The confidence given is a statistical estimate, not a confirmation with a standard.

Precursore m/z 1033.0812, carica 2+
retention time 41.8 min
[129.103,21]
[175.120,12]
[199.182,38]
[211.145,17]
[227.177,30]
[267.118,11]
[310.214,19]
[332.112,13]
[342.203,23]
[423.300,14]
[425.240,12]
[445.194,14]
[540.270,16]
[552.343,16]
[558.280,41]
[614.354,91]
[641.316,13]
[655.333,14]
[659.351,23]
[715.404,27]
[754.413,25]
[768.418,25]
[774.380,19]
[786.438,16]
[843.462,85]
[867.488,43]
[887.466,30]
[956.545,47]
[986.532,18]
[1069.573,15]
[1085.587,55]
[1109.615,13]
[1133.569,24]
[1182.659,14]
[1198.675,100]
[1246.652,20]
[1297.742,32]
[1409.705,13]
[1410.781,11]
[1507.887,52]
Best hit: LLDTDPLVLEIGATPGDVVK
Estimated probability: 0.99
Alternatives: none
Chemical formula: C93H157N21O31
Calculated mass: 2064.1354 Da
Error: +6.0 ppm
Bond coverage: 12 of 19
Species: Methanococcus maripaludis
Measured neutral mass: 2064.148 Da
Assigned peaks:
| m/z | ion |
|---|---|
| 1198.675 | y12 |
| 614.354 | y6 |
| 843.462 | y9 |
| 1085.587 | y11 |
| 1507.887 | y15 |
| 956.545 | y10 |
| 867.488 | b8 |
| 558.280 | b5 |
| 199.182 | a2 |
| 1297.742 | y13 |
| 227.177 | b2 |
| 715.404 | y7 |
| 768.418 | b7 |
| 342.203 | b3 |
| 129.103 | y1-H2O |
| 310.214 | int. PLV |
| 211.145 | int. PL |
| 540.270 | b5-H2O |
| 552.343 | int. PLVLE |
| 786.438 | y8 |
| 655.333 | b6 |
| 423.300 | int. PLVL |
| 445.194 | int. LDTD |
| 1109.615 | b10 |
| 332.112 | int. DTD |
| 425.240 | b4-H2O |
Likely co-fragmented peptide: LTGGDVNYLM(ox)VLDGELGQR (2+, m/z 1033.53): y1 175.120, y6 659.351, y7 774.380, y8 887.466, y9 986.532, y10 1133.569, y11 1246.652

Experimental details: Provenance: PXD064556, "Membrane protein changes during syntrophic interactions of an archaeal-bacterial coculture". Species listed for the study: Nitratidesulfovibrio vulgaris str. Hildenborough and Methanococcus maripaludis S2. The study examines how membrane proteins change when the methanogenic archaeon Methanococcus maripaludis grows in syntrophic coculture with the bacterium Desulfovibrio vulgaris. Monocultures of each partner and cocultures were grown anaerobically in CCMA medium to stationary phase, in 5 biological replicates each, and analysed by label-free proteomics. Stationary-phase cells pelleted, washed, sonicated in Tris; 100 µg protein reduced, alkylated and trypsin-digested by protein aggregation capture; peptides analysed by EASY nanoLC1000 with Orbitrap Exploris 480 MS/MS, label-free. Recorded for this sample: material: whole cells; medium: CCMA medium, anaerobic, 37 °C; time: stationary phase. The proteins had been digested by trypsin. MS instrument: Orbitrap Exploris 480 | fragmentation: HCD.